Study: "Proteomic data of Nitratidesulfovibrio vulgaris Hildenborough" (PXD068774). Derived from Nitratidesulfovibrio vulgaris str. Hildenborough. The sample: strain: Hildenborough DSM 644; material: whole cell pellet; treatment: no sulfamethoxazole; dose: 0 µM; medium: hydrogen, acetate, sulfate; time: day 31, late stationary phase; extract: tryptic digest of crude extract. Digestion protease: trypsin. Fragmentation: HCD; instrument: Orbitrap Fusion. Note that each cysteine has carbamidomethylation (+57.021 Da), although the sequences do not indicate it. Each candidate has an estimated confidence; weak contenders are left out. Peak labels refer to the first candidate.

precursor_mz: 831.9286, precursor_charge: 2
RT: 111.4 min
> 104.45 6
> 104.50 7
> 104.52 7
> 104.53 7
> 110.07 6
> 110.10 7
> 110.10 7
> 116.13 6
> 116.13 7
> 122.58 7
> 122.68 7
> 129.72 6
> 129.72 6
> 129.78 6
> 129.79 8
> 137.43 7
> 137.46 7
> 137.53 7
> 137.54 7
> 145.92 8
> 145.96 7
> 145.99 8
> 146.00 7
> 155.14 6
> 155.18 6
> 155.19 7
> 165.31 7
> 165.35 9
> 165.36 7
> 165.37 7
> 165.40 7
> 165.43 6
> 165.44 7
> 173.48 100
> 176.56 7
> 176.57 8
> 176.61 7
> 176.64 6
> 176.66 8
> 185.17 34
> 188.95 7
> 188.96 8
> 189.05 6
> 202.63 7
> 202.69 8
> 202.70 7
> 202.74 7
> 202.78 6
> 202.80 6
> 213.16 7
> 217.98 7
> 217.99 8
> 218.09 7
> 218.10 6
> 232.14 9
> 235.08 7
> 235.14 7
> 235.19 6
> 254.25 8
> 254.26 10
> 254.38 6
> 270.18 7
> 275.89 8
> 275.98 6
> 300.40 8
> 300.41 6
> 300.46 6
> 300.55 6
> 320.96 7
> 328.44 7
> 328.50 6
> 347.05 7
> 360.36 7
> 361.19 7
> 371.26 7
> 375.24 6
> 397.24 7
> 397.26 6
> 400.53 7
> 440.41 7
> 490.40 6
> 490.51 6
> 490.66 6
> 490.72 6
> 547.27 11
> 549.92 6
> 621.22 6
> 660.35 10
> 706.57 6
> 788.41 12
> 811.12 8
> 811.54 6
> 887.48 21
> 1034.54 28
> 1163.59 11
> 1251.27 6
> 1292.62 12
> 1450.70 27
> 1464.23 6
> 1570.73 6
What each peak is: y_2+ (232.14) | y_3+ (361.19) | y_4+ (547.27) | y_5+ (660.35) | y_6+ (788.41) | y_7+ (887.48) | y_8+ (1034.54) | y_9+ (1163.59) | y_10+ (1292.62) | y_12+ (1450.70) | b_2+ (213.16) | b_3+ (270.18) | a_2+ (185.17)
Call: LVGTEEFVQLWEGR (99%)
Formula: C76H115N19O23
Calculated monoisotopic mass: 1661.8413 Da
Precursor mass error: +0.8 ppm
Bond coverage: 11 of 13
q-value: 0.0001
Protein: Pyridine nucleotide-disulfide oxidoreductase (DVU_3212, Q726E1)
Organism: Nitratidesulfovibrio vulgaris
Residues whose order the peaks leave open: L1-V2, G13-R14